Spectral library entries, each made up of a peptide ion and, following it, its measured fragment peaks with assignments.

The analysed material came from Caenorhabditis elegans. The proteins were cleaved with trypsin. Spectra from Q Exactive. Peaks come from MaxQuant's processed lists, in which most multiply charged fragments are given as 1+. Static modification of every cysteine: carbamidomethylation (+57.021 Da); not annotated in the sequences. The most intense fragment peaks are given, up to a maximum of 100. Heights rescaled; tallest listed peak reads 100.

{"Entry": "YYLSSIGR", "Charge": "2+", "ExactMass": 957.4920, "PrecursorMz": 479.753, "x": [632.371,299.138,756.390,519.287,567.288,175.119,675.337,439.229,627.347,795.437,1007.450,327.134,845.444,549.279,604.305,550.263,512.318,468.709,432.254,755.399,918.404,489.280,680.369,171.112,728.404,760.370,661.305,158.092,171.149,614.360,253.166,989.447,799.362,143.118,727.408,338.181,469.216,270.193,201.123,475.227,454.713,626.362,199.143,430.238,532.253,544.759,147.113,254.119,788.424,197.128,284.196,345.222,217.136,321.154,159.091,232.140,245.076,249.158,260.196,215.114,536.254,395.197,738.377,328.198,615.352,237.122,195.087,553.761,391.235,636.237,157.133,994.131,242.149,212.103,157.108,412.240], "I": [100,84,52,50,43,32,29,28,25,20,19,17,16,14,14,13,13,9,8,8,8,8,8,7,7,7,6,6,6,6,6,5,5,5,5,4,4,4,3,3,3,3,3,2,2,2,2,2,2,2,2,2,2,2,2,2,2,2,2,2,1,1,1,1,1,1,1,1,1,1,1,1,1,1,1,1], "ann": ["y6","a2","","y5","","y1","","","","y7","","b2","","","","","","","y4","","","","","internal IG","","","","y1-NH3","","y6-H2O","","","","internal IG-CO","","","","","internal LS","","","","","","","","","","","","","y3","","","","y2","","","","y2-NH3","","","","y3-NH3","y6-NH3","","","","","","","","","","y1-H2O",""]}
Probability: 99%

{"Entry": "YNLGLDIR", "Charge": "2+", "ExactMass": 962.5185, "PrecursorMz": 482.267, "x": [288.203,573.337,278.114,686.415,175.119,426.282,670.399,516.313,233.092,452.539,398.288,390.195,351.226,324.968,557.551,346.642,261.087,422.088], "I": [100,47,41,27,24,21,14,14,14,14,13,10,9,9,9,9,9,8], "ann": ["y2","y5","b2","y6","y1","","","y4","","","","","","","","","b2-NH3",""]}
Probability: 99%

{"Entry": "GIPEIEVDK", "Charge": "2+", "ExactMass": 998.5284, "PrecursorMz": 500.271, "x": [829.429,143.118,656.335,159.091,603.333,835.430,227.103,373.217,147.112,732.377,527.293,228.134,737.394,199.108,170.060,738.386,770.422,683.329,247.106,399.234,276.134,1109.526,469.229,235.143,769.420,264.133,373.728,175.119,171.113,340.186,246.123,625.366,628.346,361.208,490.250,568.298,664.270], "I": [100,17,13,10,9,9,8,6,5,5,4,4,4,4,3,3,3,3,3,2,2,2,2,2,2,2,1,1,1,1,1,1,1,1,1,1,1], "ann": ["y7","a2","","","y5","","internal PE","","y1","y6","","","","internal PE-CO","","","","","","","","","internal PEIE","","","","","","b2","internal IPE","","","","y3","y4","internal PEIEV",""]}
Probability: 99%